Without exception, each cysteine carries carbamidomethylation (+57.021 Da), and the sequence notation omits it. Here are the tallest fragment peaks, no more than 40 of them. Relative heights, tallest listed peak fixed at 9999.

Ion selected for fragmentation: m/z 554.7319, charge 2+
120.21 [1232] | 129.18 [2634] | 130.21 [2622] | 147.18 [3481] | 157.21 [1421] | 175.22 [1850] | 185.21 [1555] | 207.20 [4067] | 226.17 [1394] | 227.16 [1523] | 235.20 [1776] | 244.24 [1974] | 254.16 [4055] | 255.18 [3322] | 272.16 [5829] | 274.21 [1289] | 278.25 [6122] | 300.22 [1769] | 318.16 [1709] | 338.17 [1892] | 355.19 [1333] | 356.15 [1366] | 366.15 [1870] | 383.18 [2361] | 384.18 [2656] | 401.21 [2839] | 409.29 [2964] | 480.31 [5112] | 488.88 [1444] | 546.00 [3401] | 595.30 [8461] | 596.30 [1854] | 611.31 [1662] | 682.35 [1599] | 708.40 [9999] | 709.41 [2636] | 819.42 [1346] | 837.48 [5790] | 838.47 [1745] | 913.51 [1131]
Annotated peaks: y6+ at 708.40 | y5+ at 595.30 | y2+ at 278.25 | b2+ at 272.16 | y7+ at 837.48 | y4+ at 480.31 | b2-H2O+ at 254.16 | y1+ at 147.18 | precursor-H2O++ at 546.00 | y3+ at 409.29 | b3+ at 401.21 | b3-NH3+ at 384.18 | y6+ M+1 at 709.41 | y1-H2O+ at 129.18 | b3-H2O+ at 383.18 | a2+ at 244.24 | y5+ M+1 at 596.30 | y7+ M+1 at 838.47 | b5-H2O+ at 611.31 | b6-H2O+ at 682.35 | y7-H2O+ at 819.42
Proposed sequence: (fo)-NEELDAMMK [0.50]; alternatively anything else [0.50]
Observed mass: 1107.449 Da

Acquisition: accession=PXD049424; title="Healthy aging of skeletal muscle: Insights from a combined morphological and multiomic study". The sample material stems from Homo sapiens. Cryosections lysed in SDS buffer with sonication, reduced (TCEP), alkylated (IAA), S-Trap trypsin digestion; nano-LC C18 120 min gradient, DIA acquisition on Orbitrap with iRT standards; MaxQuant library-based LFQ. Recorded for this sample: material: skeletal muscle biopsy; clinical group: healthy (no neuromuscular disorder); extract: whole tissue protein lysate, tryptic digest. Protease for the digest: trypsin. Which instrument and fragmentation? Orbitrap Fusion Lumos and HCD. Fragment m/z values are accurate only to about 0.5.